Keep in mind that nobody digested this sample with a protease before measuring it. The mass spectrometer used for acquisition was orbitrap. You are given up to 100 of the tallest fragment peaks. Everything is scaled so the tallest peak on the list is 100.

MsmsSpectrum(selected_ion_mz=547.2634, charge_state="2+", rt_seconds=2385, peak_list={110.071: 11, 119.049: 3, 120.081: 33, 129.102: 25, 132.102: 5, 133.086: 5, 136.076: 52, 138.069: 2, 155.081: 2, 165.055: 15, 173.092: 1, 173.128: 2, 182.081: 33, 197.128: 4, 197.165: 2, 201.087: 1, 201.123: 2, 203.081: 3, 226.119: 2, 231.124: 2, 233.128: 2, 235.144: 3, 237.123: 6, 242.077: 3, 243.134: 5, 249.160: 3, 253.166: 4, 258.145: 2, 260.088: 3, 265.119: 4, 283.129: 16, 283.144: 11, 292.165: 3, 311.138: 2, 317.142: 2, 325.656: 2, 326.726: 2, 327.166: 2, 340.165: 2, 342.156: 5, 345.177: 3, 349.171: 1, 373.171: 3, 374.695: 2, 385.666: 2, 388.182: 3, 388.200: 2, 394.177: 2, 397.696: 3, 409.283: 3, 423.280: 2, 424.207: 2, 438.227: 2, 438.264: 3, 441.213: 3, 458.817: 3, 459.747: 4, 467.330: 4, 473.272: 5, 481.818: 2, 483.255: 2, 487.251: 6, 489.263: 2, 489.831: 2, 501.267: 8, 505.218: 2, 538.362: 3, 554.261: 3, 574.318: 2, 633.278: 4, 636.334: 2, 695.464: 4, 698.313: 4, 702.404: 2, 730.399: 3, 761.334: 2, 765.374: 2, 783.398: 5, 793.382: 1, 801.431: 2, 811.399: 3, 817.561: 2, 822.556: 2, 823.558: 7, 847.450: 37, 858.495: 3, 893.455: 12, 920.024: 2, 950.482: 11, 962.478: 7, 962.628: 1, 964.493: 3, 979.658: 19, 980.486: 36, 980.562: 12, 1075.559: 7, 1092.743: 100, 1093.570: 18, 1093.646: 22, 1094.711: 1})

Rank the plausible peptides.
FYKDSGITY
Probability correct: 99%

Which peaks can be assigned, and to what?
120.081 [imm(F)] | 136.076 [imm(Y)] | 182.081 [y1] | 242.077 [internal-DSG-H2O] | 258.145 [internal-SGI] | 260.088 [internal-DSG] | 265.119 [y2-H2O] | 283.129 [y2] | 283.144 [a2] | 311.138 [b2] | 373.171 [internal-DSGI] | 388.182 [internal-KDSG] | 554.261 [b4] | 698.313 [b6] | 765.374 [y7-H2O] | 783.398 [a7] | 793.382 [b7-H2O] | 811.399 [b7]

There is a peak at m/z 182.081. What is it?
The peak at m/z 182.081 is y1: the last residue (Y), charge 1+.

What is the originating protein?
Dual specificity protein phosphatase 3 (DUSP3, P51452), residues 77 to 85.

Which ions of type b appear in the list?
b2, b4, b6 and b7.